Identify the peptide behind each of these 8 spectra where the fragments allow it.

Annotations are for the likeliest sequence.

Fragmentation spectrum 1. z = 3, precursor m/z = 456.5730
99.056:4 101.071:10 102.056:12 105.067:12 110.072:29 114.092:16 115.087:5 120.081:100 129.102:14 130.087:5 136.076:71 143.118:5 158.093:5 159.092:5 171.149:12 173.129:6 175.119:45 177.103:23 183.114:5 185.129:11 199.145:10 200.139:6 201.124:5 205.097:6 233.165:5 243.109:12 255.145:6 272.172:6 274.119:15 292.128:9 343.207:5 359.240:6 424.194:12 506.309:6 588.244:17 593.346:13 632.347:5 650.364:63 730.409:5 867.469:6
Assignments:
175.119 → y1 +R
359.240 → y3 +LA
506.309 → y4 +F
593.346 → y5 +S
650.364 → y6 +G
158.093 → y1-NH3
632.347 → y6-H2O
424.194 → b5-H2O
588.244 → b6-NH3
101.071 → a1
185.129 → internal-LA
243.109 → internal-AGN
274.119 → internal-GSF-H2O
292.128 → internal-GSF
120.081 → Imm-F
136.076 → Imm-Y
Candidate: QAAGNYIGSFLAR 90%

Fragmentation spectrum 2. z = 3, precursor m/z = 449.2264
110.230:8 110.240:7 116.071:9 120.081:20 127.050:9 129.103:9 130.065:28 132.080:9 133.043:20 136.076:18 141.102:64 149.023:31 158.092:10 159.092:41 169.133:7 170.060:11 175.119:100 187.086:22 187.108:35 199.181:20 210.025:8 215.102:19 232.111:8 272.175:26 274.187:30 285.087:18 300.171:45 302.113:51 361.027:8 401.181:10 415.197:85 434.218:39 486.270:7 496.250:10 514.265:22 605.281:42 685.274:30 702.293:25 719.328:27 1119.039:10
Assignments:
175.119 → y1 +R
274.187 → y2 +V
434.218 → y3 +C(cam)
605.281 → y5 +GN
719.328 → y6 +N
300.171 → b2 +LW
415.197 → b3 +D
514.265 → b4 +V
158.092 → y1-NH3
702.293 → y6-NH3
496.250 → b4-H2O
272.175 → a2
486.270 → a4
187.108 → internal-DV-CO
215.102 → internal-DV
302.113 → internal-WD
401.181 → internal-WDV
133.043 → Imm-C(cam)
159.092 → Imm-W
Candidate: LWDVLNGNC(cam)VR 99%

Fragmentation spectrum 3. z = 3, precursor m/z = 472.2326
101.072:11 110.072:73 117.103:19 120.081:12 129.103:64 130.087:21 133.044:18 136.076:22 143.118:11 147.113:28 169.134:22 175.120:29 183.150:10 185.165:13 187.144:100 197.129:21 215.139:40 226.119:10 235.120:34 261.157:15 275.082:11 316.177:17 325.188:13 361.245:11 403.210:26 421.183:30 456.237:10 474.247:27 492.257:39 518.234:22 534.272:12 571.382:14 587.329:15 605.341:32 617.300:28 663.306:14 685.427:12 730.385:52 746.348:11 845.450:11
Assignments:
147.113 → y1 +K
261.157 → y2 +N
421.183 → y3 +C(cam)
534.272 → y4 +I
663.306 → y5 +E
235.120 → b2 +HP
492.257 → b5 +VSA
605.341 → b6 +L
129.103 → y1-H2O
130.087 → y1-NH3
746.348 → y6-CH4SO
316.177 → b3-H2O
403.210 → b4-H2O
474.247 → b5-H2O
587.329 → b6-H2O
110.072 → Imm-H
133.044 → Imm-C(cam)
Candidate: HPVSALM(ox)EIC(cam)NK 99%

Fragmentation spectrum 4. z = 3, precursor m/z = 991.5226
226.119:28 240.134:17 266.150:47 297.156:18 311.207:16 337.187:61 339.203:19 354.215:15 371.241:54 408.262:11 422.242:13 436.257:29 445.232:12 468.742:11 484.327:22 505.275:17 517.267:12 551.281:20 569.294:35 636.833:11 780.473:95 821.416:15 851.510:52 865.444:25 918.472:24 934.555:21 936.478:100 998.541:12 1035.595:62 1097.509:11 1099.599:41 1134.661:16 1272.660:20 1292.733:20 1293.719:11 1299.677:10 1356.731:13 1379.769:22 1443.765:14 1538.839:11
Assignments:
371.241 → y3 +PVR
484.327 → y4 +L
780.473 → y8
851.510 → y9 +A
998.541 → y10 +M(ox)
1099.599 → y11 +T
1356.731 → y14 +GTV
1443.765 → y15 +S
226.119 → b3 +PAG
339.203 → b4 +L
569.294 → b6 +TE
865.444 → b10
936.478 → b11 +A
1272.660 → b15
354.215 → y3-NH3
1035.595 → y11-CH4SO
1134.661 → y12-CH4SO
1292.733 → y14-CH4SO
1379.769 → y15-CH4SO
422.242 → b5-H2O
551.281 → b6-H2O
918.472 → b11-H2O
311.207 → a4
240.134 → internal-AAP
266.150 → internal-APP
297.156 → internal-PAGA
337.187 → internal-AAPP
436.257 → internal-PPAAV
Candidate: PAGLTEPAGAAPPAAVSASGTVTM(ox)APAGALPVR 90%

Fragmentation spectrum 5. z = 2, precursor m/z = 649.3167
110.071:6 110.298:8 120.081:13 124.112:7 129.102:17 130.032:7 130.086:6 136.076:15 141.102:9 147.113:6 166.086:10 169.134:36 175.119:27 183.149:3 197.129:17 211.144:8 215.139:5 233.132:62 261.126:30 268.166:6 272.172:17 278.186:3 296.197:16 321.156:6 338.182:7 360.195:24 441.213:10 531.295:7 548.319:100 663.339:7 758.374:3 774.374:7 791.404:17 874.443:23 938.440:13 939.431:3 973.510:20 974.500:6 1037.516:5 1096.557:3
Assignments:
175.119 → y1 +R
338.182 → y2 +Y
548.319 → y4 +PI
663.339 → y5 +D
791.404 → y6 +Q
938.440 → y7 +M(ox)
1037.516 → y8 +V
261.126 → b2 +M(ox)L
360.195 → b3 +V
321.156 → y2-NH3
531.295 → y4-NH3
774.374 → y6-NH3
874.443 → y7-CH4SO
973.510 → y8-CH4SO
197.129 → b2-CH4SO
296.197 → b3-CH4SO
233.132 → a2
183.149 → internal-PI-CO
211.144 → internal-PI
136.076 → Imm-Y
Candidate: M(ox)LVM(ox)QDPIYR 99%

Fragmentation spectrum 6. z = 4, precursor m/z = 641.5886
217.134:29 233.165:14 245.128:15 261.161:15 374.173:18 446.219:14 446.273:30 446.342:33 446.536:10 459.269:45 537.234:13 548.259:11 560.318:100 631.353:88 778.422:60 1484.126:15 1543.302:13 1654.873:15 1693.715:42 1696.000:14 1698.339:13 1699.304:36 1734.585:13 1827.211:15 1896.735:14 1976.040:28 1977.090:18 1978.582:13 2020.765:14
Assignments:
459.269 → y4
560.318 → y5 +T
631.353 → y6 +A
778.422 → y7 +F
261.161 → b2 +IF
548.259 → b5-H2O
233.165 → a2
217.134 → internal-PF-CO
245.128 → internal-PF
374.173 → internal-PFE
537.234 → internal-PFEY
Candidate: IFTM(ox)GIDLTKPFEYLFATGNLR 60%; or something unlisted 40%

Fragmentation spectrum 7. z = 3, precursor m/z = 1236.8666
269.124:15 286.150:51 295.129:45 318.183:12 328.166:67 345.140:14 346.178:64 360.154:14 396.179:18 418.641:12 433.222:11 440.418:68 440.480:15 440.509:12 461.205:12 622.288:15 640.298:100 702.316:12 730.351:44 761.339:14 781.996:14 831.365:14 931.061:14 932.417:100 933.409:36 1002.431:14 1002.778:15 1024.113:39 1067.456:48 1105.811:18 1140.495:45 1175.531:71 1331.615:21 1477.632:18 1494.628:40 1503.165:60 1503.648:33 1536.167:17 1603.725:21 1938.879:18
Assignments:
295.129 → y2 +FE
396.179 → y3 +T
640.298 → y5 +PF
286.150 → b2 +ER
433.222 → b3 +F
730.351 → b6 +PAE
932.417 → b8 +SD
1175.531 → b10 +KD
1603.725 → b14
1477.632 → b25^2
622.288 → y5-H2O
269.124 → b2-NH3
328.166 → internal-PFT-H2O
345.140 → internal-TQD
346.178 → internal-PFT
360.154 → internal-DPF
461.205 → internal-DPFT
Candidate: ERFPAESDKDALEDHM(ox)DGHFFFSTQDPFTFE 90%

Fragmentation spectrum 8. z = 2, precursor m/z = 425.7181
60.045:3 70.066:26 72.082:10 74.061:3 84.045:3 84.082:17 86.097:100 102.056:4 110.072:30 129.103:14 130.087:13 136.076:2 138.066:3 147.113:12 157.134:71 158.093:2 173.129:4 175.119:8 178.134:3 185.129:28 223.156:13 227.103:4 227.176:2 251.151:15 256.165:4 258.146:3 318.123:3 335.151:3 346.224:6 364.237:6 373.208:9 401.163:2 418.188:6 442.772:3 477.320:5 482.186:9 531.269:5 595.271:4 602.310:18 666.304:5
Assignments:
175.119 → y1 +R
335.151 → y2 +C(cam)
482.186 → y3 +M(ox)
595.271 → y4 +I
666.304 → y5 +A
185.129 → b2 +AL
256.165 → b3 +A
158.093 → y1-NH3
318.123 → y2-NH3
418.188 → y3-CH4SO
531.269 → y4-CH4SO
602.310 → y5-CH4SO
157.134 → a2
86.097 → Imm-L/I
Candidate: ALAIM(ox)C(cam)R 99%

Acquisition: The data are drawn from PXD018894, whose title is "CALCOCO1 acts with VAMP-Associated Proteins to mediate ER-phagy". Species sampled: Homo sapiens. The study asks which proteins interact with the autophagy receptor CALCOCO1 and how it mediates ER-phagy. EGFP-CALCOCO1 was immunoprecipitated from stably expressing HEK293 cells and bound proteins were identified by mass spectrometry, filtered against a GFP control pull-down. Protease for the digest: trypsin. The peptide ions were fragmented by HCD; the mass spectrometer was Q Exactive.